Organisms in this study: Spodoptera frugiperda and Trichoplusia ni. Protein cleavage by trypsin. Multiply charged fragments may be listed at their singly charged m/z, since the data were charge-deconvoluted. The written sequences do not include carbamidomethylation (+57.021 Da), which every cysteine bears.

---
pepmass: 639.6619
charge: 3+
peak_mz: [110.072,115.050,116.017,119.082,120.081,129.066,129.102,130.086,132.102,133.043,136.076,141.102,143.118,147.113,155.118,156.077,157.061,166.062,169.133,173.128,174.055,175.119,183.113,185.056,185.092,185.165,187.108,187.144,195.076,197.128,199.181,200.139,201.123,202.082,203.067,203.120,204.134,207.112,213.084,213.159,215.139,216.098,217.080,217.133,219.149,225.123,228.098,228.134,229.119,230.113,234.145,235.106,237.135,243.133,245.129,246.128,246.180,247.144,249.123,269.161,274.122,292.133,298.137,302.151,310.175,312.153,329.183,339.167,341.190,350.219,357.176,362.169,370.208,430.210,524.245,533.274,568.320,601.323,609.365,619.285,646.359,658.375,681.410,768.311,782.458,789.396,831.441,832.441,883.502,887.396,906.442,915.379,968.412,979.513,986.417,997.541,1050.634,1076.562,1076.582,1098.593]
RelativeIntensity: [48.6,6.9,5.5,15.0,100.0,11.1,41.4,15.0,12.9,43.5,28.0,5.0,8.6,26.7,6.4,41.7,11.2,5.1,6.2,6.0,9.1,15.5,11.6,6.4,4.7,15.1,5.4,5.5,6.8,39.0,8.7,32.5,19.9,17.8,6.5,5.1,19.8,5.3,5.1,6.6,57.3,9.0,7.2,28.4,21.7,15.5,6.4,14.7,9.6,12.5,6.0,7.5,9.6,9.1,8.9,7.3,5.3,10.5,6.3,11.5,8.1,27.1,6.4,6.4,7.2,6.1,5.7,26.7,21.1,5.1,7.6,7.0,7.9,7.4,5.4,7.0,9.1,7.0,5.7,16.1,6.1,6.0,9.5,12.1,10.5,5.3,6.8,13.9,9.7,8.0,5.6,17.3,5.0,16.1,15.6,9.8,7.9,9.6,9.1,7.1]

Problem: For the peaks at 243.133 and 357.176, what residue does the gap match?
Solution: The gap equals 114.043 and corresponds to asparagine (N), which has a residue mass of 114.043.

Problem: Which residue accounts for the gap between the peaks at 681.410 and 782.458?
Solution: A residue mass of 101.048, that of threonine (T), matches the observed gap of 101.048.

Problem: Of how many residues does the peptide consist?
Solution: 17 residues.

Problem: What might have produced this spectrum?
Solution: {"EINISDFTNTTLNIHGK": 0.99}

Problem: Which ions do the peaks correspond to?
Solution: imm(H) at 110.07, imm(F) at 120.08, y1-H2O at 129.10, y1-NH3 at 130.09, y1 at 147.11, y2-NH3 at 187.11, y2 at 204.13, a2 at 215.14, b2-H2O at 225.12, b2 at 243.13, a3 at 329.18, b3-H2O at 339.17, y3 at 341.19, b3 at 357.18, y5 at 568.32, y6 at 681.41, y7 at 782.46, y8 at 883.50, y9 at 997.54, y10 at 1098.59